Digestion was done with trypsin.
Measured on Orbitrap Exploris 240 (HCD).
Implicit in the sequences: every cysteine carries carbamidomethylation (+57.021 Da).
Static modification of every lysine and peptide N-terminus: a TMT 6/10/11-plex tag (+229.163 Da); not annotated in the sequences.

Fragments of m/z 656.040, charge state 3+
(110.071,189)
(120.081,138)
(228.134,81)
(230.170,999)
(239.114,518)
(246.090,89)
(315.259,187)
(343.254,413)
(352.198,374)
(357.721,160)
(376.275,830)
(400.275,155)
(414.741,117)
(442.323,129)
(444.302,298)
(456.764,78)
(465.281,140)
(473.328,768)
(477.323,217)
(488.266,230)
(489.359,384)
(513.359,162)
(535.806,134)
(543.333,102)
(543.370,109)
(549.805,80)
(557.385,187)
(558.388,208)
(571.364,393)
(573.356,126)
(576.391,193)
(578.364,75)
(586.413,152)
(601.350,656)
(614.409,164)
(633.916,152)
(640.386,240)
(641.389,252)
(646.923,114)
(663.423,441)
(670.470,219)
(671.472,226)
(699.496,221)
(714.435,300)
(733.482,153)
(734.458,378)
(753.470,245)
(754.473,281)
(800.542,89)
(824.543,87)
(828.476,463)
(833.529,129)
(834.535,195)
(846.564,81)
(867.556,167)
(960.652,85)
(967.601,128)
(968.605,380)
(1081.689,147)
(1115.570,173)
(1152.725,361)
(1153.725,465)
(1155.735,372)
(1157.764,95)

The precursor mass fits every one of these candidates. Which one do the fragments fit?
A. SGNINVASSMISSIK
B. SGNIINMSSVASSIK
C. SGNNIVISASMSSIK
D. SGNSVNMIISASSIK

B, SGNIINMSSVASSIK.

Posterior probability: 0.99
Interpreted peaks: 376.275 -> y1, 489.359 -> y2, 576.391 -> y3, 663.423 -> y4, 734.458 -> y5, 833.529 -> y6, 488.266 -> b3, 601.350 -> b4, 714.435 -> b5, 828.476 -> b6, 1115.570 -> b9-H2O, 573.356 -> a4, 230.170 -> whole tag
Probable second peptide in the scan: LTILYTK/2 at m/z 655.43, with 444.302 -> b2, 477.323 -> y2, 557.385 -> b3, 640.386 -> y3, 670.470 -> b4, 753.470 -> y4, 967.601 -> y6